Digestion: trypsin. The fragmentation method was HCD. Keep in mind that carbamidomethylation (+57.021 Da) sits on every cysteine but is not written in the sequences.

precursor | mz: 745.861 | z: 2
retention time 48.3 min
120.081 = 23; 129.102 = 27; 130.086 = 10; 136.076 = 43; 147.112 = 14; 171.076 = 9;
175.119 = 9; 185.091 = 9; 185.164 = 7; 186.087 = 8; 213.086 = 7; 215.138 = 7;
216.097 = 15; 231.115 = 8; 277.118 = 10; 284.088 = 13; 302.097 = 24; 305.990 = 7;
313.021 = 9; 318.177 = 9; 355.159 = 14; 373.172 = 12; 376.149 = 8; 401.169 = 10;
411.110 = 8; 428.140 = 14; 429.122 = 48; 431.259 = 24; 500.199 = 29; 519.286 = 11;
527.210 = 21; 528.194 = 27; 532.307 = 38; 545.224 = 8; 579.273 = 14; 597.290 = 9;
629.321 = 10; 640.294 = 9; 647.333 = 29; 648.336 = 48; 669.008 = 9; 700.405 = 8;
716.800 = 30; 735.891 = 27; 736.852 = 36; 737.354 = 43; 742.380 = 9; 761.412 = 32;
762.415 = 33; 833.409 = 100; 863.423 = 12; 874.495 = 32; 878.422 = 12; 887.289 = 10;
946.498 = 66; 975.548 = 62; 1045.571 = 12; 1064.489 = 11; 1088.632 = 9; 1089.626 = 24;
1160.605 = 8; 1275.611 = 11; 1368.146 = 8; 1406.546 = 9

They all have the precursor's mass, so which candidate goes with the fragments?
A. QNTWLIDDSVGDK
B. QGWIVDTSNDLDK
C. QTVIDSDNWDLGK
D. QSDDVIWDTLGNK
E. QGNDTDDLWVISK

QSDDVIWDTLGNK, candidate D. The matched b and y ions number 1 for A, 2 for B, 1 for C, 12 for D and 2 for E.

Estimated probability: 99%
Annotated peaks: y1-H2O+ = 129.102; y1-NH3+ = 130.086; y1+ = 147.112; int(TL) = 215.138; b2+ = 216.097; y3+ = 318.177; b4-H2O+ = 428.140; b4-NH3+ = 429.122; y4+ = 431.259; b5-H2O+ = 527.210; b5-NH3+ = 528.194; y5+ = 532.307; b5+ = 545.224; y6-H2O+ = 629.321; b6-H2O+ = 640.294; y6+ = 647.333; parent-H2O++ = 736.852; parent-NH3++ = 737.354; y7+ = 833.409; y8+ = 946.498; y9+ = 1045.571; y10+ = 1160.605; y11+ = 1275.611